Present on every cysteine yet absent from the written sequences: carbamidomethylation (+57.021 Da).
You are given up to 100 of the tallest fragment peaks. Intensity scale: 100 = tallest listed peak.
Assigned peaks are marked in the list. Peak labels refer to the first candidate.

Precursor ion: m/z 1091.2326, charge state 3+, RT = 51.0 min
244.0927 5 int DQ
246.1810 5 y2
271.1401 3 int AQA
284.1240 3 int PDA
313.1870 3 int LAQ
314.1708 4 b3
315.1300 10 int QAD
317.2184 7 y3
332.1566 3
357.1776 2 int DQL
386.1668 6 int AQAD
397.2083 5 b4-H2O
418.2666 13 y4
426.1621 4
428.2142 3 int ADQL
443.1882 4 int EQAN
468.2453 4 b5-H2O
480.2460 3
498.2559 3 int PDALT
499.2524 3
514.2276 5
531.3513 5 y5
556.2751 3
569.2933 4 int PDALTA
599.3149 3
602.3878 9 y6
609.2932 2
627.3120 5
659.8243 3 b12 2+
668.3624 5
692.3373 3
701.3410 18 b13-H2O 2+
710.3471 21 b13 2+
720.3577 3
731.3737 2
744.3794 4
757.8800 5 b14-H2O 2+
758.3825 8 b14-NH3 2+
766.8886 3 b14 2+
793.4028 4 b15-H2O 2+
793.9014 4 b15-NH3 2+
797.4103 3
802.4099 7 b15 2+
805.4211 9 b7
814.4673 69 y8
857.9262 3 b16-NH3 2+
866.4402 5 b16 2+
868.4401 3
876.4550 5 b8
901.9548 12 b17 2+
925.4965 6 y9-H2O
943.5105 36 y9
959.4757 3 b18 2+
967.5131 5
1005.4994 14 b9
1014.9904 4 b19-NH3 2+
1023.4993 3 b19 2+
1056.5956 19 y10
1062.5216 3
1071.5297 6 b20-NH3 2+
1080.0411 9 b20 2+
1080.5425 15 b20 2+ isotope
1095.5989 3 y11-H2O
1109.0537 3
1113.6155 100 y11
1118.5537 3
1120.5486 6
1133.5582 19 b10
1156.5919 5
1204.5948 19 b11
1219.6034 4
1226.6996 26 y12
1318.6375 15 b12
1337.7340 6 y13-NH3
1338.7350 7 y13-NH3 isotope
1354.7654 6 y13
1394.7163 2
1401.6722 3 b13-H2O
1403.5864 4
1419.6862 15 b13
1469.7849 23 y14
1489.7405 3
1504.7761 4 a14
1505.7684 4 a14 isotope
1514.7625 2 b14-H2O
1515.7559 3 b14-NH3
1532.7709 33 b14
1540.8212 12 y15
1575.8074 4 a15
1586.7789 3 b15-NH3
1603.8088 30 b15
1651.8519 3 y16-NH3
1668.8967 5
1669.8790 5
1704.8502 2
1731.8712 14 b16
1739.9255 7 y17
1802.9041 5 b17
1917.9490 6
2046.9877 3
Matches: {"AELTAYRAEQANTLAQADQLGLEPDALTAVK": 0.99}
Formula: C141H231N39O50; Theoretical neutral mass: 3270.6732 Da; Matched intensity: 87%; Bonds covered: 23 of 30

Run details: Organism(s): Synechocystis sp. PCC 6803 substr. GT-I. The sample: strain: PCC 6803 substrain GT-I; material: cells; medium: BG-11; setting: turbidostat photobioreactor, artificial day-night light regime, 7% CO2. Protein digestion was performed with trypsin. Measured on Q Exactive HF (HCD).